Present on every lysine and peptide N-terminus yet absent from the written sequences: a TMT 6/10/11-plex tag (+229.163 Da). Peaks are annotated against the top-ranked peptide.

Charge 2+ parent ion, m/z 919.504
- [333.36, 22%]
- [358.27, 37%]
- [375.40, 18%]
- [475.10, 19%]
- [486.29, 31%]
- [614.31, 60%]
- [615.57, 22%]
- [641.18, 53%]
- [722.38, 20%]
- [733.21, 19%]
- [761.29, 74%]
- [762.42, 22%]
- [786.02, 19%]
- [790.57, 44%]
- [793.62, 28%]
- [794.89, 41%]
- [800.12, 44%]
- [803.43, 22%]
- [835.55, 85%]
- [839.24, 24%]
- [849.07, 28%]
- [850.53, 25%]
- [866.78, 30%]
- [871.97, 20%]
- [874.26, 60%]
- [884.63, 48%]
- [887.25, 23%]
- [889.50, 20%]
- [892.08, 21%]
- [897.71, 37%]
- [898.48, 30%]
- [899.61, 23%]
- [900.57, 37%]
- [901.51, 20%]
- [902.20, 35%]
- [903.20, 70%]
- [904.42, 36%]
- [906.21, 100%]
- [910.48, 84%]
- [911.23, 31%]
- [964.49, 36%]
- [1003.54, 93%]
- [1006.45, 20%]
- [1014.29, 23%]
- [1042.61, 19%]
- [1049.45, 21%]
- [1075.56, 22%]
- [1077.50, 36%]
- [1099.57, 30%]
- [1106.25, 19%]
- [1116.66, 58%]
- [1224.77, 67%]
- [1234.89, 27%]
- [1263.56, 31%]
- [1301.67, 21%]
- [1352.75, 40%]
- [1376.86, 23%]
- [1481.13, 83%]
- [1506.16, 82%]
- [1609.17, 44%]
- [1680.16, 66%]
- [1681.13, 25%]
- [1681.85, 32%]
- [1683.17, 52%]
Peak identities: 333.36 (y3); 358.27 (b1); 486.29 (b2); 614.31 (b3); 722.38 (y6); 761.29 (b4); 762.42 (b4 isotope); 835.55 (y7); 910.48 (parent-H2O(2+)); 964.49 (y8); 1003.54 (b6); 1077.50 (y9); 1116.66 (b7); 1224.77 (y10); 1263.56 (b8); 1352.75 (y11); 1376.86 (b9)
First choice: QQQFLEIFLEGTR
Estimated confidence: confident, 99%
Explained intensity: 33%; Bond coverage: 10 of 12; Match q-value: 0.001; Protein match: Glycerol-3-phosphate acyltransferase 1, mitochondrial (Gpam, Q61586)

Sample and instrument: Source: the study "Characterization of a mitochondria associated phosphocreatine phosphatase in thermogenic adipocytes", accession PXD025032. organism=Mus musculus. Proteins were digested with trypsin. Instrument: Orbitrap Fusion Lumos; fragmentation: CID. Low-resolution MS/MS; allow 0.5 m/z on fragment masses.